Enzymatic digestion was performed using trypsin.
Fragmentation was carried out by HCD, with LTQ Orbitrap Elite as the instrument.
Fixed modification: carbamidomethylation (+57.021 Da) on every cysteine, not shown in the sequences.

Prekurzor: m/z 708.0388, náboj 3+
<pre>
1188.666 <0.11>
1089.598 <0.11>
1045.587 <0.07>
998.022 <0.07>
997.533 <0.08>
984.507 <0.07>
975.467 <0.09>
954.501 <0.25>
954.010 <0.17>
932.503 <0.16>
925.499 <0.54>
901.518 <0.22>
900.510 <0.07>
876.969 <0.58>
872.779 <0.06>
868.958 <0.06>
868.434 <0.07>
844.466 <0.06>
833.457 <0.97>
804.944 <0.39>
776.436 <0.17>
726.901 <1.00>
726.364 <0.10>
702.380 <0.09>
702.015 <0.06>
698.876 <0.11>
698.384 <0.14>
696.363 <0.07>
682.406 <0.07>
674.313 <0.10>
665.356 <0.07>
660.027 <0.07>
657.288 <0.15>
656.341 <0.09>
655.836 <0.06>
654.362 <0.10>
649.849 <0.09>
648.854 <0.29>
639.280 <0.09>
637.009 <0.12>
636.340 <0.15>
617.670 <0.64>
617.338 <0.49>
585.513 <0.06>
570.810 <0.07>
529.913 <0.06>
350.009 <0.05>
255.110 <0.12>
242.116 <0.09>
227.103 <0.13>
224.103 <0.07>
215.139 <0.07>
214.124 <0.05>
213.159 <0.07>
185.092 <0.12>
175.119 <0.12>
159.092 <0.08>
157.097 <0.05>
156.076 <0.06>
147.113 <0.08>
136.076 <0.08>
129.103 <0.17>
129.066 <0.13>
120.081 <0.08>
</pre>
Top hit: GASGPSGGVGVGVGVVEAEAGRPR
Confidence in the match: 99%
Close rivals: none
Mods: none; Chemical formula: C88H148N30O31; Calculated mass: 2121.0927 Da; Cleavages seen: 12 of 23; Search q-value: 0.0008; Observed mass: 2121.095 Da; Order not fixed by the main ion series: G1-A2, G12-V13, G14-P23
Ion assignments: 129.066 (b2) | 129.103 (GV-CO internal) | 157.097 (GV internal) | 175.119 (y1) | 185.092 (PS internal) | 224.103 (SGP-H2O internal) | 242.116 (SGP internal) | 255.110 (b4-H2O) | 570.810 (y11²⁺) | 636.340 (y21³⁺) | 648.854 (y13²⁺) | 665.356 (y22³⁺) | 698.384 (y14²⁺) | 726.901 (y15²⁺) | 776.436 (y16²⁺) | 804.944 (y17²⁺) | 833.457 (y18²⁺) | 868.434 (y8-NH3) | 876.969 (y19²⁺) | 925.499 (y20²⁺) | 954.010 (y21²⁺) | 997.533 (y22²⁺)